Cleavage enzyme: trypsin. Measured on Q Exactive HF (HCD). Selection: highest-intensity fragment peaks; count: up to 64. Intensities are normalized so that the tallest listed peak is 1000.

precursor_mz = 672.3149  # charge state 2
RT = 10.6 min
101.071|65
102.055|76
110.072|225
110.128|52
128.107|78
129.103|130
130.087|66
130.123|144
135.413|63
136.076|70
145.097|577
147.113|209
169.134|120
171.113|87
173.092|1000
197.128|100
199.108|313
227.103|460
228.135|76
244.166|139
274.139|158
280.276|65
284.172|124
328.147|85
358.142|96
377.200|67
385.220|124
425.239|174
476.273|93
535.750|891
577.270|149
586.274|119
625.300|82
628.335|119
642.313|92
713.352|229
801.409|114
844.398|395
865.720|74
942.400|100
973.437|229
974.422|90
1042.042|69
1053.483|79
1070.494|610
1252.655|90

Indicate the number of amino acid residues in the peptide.
A total of 12 residues.

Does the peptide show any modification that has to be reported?
No, none to report.

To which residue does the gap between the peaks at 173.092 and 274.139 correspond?
The distance between the peaks is 101.047, which fits the residue mass of threonine (T), 101.048.

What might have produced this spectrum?
  TATPEMAQETHK, 99%

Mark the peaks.
* 101.071 = immonium Q
* 102.055 = immonium E
* 110.072 = immonium H
* 129.103 = y1-H2O+
* 130.087 = y1-NH3+
* 145.097 = a2+
* 147.113 = y1+
* 171.113 = int(TP-CO)
* 173.092 = b2+
* 199.108 = int(TP)
* 227.103 = int(PE)
* 274.139 = b3+
* 284.172 = y2+
* 328.147 = int(TPE)
* 358.142 = int(PEM)
* 385.220 = y3+
* 535.750 = y9++
* 577.270 = y10-H2O++
* 586.274 = y10++
* 625.300 = y5-NH3+
* 642.313 = y5+
* 713.352 = y6+
* 844.398 = y7+
* 973.437 = y8+
* 1070.494 = y9+

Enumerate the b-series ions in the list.
b2 and b3.

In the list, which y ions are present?
y1, y2, y3, y5, y6, y7, y8, y9 and y10.

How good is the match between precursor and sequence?
Theoretical m/z 672.3166; mass error -2.6 ppm.